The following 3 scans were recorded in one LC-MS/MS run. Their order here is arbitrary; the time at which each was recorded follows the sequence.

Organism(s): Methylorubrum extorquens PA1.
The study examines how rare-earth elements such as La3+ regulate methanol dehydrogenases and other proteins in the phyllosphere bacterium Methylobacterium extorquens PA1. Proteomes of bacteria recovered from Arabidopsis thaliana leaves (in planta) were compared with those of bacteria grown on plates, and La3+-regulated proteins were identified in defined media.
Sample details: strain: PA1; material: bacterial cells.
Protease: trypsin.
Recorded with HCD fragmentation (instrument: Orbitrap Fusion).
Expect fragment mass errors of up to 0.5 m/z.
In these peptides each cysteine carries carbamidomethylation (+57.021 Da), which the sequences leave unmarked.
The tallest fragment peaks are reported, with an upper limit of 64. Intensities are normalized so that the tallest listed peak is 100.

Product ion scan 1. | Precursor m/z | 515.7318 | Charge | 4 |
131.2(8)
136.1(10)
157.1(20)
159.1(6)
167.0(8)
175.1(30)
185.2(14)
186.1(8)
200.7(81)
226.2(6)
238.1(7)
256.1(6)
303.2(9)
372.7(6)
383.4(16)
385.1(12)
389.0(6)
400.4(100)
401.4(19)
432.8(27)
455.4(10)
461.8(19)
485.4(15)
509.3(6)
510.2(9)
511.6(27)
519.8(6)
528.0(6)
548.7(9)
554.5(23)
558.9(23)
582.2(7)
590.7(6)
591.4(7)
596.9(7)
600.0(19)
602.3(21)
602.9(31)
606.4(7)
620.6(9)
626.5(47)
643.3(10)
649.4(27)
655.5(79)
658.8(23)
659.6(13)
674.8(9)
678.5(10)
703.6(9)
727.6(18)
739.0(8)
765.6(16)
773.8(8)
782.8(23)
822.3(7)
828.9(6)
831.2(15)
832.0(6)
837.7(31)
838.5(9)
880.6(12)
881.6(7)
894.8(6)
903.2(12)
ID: PSAMGYHNQGHDSYDPKR
Confidence: 0.99
Other contenders: -
Fragment matches: 175.1 is y1, 303.2 is y2, 400.4 is y3, 200.7 is y3++, 678.5 is y5, 765.6 is y6, 880.6 is y7, 509.3 is y8++, 658.8 is y11++, 727.6 is y12++, 837.7 is y14++, 558.9 is y14+++, 903.2 is y15++, 655.5 is y17+++, 185.2 is b2, 256.1 is b3, 372.7 is b7++, 432.8 is b12+++, 461.8 is b13+++, 773.8 is b14++, 831.2 is b15++, 554.5 is b15+++, 238.1 is b3-H2O, 157.1 is a2 or y1-H2O, 383.4 is y6++ or y3-NH3, 511.6 is precursor-H2O++++, 136.1 is immonium Y, 401.4 is y3 isotope, 881.6 is y7 isotope
Elution time: 16.2 minutes

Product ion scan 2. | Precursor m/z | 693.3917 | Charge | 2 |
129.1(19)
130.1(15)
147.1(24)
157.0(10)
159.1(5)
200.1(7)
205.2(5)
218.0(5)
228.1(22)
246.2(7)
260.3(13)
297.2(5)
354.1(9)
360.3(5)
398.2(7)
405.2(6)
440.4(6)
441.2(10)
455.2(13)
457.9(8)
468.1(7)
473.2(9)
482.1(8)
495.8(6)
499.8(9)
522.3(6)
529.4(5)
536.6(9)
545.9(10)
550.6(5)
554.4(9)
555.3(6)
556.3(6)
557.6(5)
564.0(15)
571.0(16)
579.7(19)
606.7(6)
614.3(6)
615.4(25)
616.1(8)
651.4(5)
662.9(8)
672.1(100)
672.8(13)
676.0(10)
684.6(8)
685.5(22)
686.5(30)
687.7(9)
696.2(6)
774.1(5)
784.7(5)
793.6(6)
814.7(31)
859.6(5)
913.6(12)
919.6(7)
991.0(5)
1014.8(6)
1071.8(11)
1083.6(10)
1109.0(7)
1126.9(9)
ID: (+43.01)-IASGTVKPNQSIK
Confidence: 0.85
Other contenders: -
Fragment matches: 147.1 is y1, 260.3 is y2, 686.5 is y6, 814.7 is y7, 913.6 is y8, 1014.8 is y9, 1071.8 is y10, 536.6 is y10++, 615.4 is y12++, 157.0 is b1, 228.1 is b2, 473.2 is b5, 1126.9 is b11, 564.0 is b11++, 297.2 is b3-H2O, 354.1 is b4-H2O, 455.2 is b5-H2O, 554.4 is b6-H2O, 200.1 is a2, 129.1 is a1 or y1-H2O, 684.6 is precursor-H2O++
Elution time: 39.4 minutes

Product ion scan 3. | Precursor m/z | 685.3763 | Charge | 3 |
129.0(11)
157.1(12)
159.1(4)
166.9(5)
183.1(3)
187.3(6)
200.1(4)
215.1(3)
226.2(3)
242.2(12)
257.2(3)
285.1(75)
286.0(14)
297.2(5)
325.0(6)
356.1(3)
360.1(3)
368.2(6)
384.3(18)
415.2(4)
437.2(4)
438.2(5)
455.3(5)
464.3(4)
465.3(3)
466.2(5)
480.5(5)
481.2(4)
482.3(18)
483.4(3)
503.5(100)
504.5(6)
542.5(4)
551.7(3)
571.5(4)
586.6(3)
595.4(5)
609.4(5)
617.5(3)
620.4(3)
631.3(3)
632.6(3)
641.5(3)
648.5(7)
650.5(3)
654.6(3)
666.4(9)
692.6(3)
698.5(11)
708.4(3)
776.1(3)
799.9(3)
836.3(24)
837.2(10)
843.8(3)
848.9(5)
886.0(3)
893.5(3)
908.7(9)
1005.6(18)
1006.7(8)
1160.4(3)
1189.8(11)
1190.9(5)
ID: (+43.01)-LQVPAGAANPSPPIGPALGQR
Confidence: 0.90
Other contenders: -
Fragment matches: 641.5 is y6, 698.5 is y7, 908.7 is y9, 1005.6 is y10, 503.5 is y10++, 1189.8 is y12, 595.4 is y12++, 836.3 is y18++, 157.1 is b1, 285.1 is b2, 384.3 is b3, 481.2 is b4, 609.4 is b6, 464.3 is b4-NH3, 129.0 is a1, 257.2 is a2, 1006.7 is y10 isotope, 1190.9 is y12 isotope
Elution time: 87.5 minutes